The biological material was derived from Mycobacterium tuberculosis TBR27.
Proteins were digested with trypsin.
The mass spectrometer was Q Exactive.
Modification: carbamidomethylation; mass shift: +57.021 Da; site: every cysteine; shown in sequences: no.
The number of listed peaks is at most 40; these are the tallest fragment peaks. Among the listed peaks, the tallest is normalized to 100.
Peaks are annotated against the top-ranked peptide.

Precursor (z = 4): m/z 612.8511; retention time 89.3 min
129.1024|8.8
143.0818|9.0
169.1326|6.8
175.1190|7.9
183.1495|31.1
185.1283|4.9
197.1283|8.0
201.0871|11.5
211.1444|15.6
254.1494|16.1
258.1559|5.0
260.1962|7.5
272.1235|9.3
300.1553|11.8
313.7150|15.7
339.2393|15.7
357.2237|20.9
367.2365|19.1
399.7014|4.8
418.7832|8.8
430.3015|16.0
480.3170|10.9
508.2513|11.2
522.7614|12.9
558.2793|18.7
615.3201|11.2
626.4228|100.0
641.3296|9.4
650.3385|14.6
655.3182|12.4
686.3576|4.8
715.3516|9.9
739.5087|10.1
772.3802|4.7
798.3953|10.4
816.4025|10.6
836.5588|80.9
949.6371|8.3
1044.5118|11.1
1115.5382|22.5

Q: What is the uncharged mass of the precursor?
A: The value is 2447.375 Da, the product of (m/z − 1.00728) and 4.

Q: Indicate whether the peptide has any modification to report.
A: The answer is no.

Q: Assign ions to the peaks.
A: y(2) at 260.20 | y(4) at 430.30 | y(6) at 626.42 | y(6)^2 at 313.72 | y(7) at 739.51 | y(8) at 836.56 | y(8)^2 at 418.78 | y(9) at 949.64 | b(2) at 258.16 | b(3) at 357.22 | b(6) at 715.35 | b(7) at 816.40 | b(9) at 1044.51 | b(9)^2 at 522.76 | b(10)^2 at 558.28 | b(12)^2 at 650.34 | y(1)-H2O at 129.10 | b(7)-H2O at 798.40 | b(7)-H2O^2 at 399.70 | b(12)-H2O^2 at 641.33 | int. AA at 143.08 | int. VP-CO at 169.13 | int. LP-CO at 183.15 | int. AL at 185.13 | int. VP at 197.13 | int. AE at 201.09 | int. LP at 211.14 | int. PVG at 254.15 | int. AAE at 272.12 | int. LDA at 300.16 | int. LPVG at 367.24 | int. PVGLL at 480.32

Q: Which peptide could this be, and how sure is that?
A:
1) TRVPCTTLDALAAELPLPVGLLK, probability 99%